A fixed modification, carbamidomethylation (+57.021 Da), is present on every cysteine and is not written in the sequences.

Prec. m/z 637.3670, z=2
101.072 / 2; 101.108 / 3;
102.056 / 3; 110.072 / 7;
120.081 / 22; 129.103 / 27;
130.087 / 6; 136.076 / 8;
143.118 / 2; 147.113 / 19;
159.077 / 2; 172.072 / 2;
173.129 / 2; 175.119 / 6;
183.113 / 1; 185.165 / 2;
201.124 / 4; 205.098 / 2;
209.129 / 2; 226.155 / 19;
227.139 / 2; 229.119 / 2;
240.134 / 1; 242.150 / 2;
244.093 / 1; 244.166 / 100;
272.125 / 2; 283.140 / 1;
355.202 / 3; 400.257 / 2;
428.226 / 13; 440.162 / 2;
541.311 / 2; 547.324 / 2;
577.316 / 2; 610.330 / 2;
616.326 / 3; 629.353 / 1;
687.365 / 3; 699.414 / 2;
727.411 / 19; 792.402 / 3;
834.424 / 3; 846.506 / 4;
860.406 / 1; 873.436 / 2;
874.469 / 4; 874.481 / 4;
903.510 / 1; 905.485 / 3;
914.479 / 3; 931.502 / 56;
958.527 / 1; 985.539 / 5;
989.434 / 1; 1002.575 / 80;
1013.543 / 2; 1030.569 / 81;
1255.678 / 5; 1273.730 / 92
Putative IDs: {"RGVDISVFGVPK": 0.99}
Mods: none | Theoretical neutral mass: 1272.7190 Da | Error: +0.3 ppm | Share of listed intensity explained: 88% | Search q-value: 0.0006 | Protein: ATP-dependent 6-phosphofructokinase (pfk, O15648) | Location: 215-226 | Species: Trypanosoma brucei | Neutral mass: 1272.719 Da | Residues the ladder does not order: R1-D4, S6-V7
Peak labels: 101.108: Imm-K; 120.081: Imm-F; 129.103: y1-H2O; 130.087: y1-NH3; 147.113: y1; 173.129: int IS-CO; 183.113: int IS-H2O; 201.124: int IS; 205.098: int FG; 226.155: y2-H2O; 227.139: y2-NH3; 229.119: int DI; 244.166: y2; 272.125: int GVD; 355.202: b7-H2O^2; 400.257: y4; 428.226: b4; 541.311: b5; 547.324: y5; 610.330: b6-H2O; 699.414: a7; 727.411: b7; 846.506: y8; 874.481: b8; 903.510: a9; 914.479: b9-NH3; 931.502: b9; 1002.575: a10; 1013.543: b10-NH3; 1030.569: b10; 1273.730: precursor

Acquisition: Sample source (organism): Trypanosoma brucei. Sample details: material: cells; time: bloodstream form. Digestion enzyme: trypsin. The instrument was Q Exactive. Fragment peaks have been charge-reduced to 1+ wherever their charge could be determined.